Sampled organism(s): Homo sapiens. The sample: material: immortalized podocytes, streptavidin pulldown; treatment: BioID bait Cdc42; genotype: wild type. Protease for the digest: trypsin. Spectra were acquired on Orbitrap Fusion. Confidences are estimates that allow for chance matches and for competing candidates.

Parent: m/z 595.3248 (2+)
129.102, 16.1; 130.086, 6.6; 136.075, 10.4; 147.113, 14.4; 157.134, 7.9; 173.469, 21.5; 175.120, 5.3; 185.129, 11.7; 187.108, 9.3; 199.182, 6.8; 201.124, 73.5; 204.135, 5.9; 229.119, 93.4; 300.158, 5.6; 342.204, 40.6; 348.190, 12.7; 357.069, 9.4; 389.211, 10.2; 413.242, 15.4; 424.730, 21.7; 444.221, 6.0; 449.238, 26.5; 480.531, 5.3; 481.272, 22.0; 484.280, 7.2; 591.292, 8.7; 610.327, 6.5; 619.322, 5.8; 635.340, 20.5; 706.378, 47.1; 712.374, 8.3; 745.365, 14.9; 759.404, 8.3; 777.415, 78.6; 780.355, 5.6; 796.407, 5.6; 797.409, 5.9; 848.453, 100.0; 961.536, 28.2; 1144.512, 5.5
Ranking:
1. DLLAAAK(cm)TGSGK [likely]
Measured neutral mass: 1188.635 Da
Assignments:
m/z 848.453: y9
m/z 229.119: b2
m/z 777.415: y8
m/z 201.124: a2
m/z 706.378: y7
m/z 342.204: b3
m/z 961.536: y10
m/z 449.238: y5
m/z 481.272: y10(2+)
m/z 424.730: y9(2+)
m/z 635.340: y6
m/z 129.102: y1-H2O
m/z 413.242: b4
m/z 147.113: y1
m/z 348.190: y4
m/z 185.129: int LA
m/z 389.211: y8(2+)
m/z 187.108: y2-NH3
m/z 759.404: y8-H2O
m/z 157.134: int LA-CO
m/z 484.280: b5
m/z 130.086: y1-NH3
m/z 204.135: y2